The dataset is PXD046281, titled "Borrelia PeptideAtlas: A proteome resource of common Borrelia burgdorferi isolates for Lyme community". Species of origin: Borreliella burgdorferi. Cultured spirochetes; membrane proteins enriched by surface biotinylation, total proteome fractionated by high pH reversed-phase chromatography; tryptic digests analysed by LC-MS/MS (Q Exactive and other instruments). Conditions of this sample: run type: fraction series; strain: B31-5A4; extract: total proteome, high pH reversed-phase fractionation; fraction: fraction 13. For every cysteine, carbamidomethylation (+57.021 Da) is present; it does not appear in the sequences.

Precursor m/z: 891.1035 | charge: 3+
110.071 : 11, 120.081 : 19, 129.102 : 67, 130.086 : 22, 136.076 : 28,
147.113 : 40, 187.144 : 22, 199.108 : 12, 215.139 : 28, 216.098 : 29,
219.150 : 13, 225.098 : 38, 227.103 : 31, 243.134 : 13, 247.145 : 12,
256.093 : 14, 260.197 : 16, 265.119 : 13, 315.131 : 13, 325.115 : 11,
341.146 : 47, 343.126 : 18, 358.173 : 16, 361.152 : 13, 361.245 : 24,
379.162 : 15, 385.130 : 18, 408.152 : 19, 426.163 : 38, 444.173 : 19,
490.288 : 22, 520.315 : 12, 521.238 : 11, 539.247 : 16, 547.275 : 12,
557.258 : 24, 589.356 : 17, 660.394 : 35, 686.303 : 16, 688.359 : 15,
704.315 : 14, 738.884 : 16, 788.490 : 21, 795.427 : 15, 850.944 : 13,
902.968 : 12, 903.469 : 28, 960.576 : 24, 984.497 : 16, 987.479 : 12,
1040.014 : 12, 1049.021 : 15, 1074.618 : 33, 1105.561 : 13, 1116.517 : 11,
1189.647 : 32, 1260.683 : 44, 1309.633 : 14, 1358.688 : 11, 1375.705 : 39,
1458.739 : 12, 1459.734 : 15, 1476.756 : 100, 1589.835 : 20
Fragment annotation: y1 (147.113) | y2 (260.197) | y3 (361.245) | y4 (490.288) | y5 (589.356) | y6 (660.394) | y7 (788.490) | y9 (960.576) | y10 (1074.618) | y11 (1189.647) | y12 (1260.683) | y13 (1375.705) | y13 2+ (688.359) | y14 (1476.756) | y14 2+ (738.884) | y15 (1589.835) | y15 2+ (795.427) | y17 2+ (902.968) | y18 2+ (984.497) | y19 2+ (1049.021) | y20 2+ (1105.561) | b7 (704.315) | y1-H2O (129.102) | y1-NH3 (130.086) | y13-NH3 (1358.688) | y14-H2O (1458.739) | y14-NH3 (1459.734) | y16-NH3 2+ (850.944) | y19-H2O 2+ (1040.014) | b4-H2O (343.126) | b5-H2O (444.173) | b6-H2O (557.258) | b7-H2O (686.303) | TL-CO internal (187.144) | TL internal (215.139) | SQ internal (216.098) | LE internal (243.134) | YSQ-H2O internal (361.152) | YSQ internal (379.162) | Imm-Y (136.076)
Candidate: SN(+0.98)GTTLEYSQITDADNATKAVETLK
Estimated confidence: 99%
Other candidates: none in contention
Mods: deamidation on N2
Chemical formula: C112H183N29O46
Error: +0.6 ppm
Bond coverage: 18 of 24
Order taken from the database: S1-T5, S9-Q10, A17-T18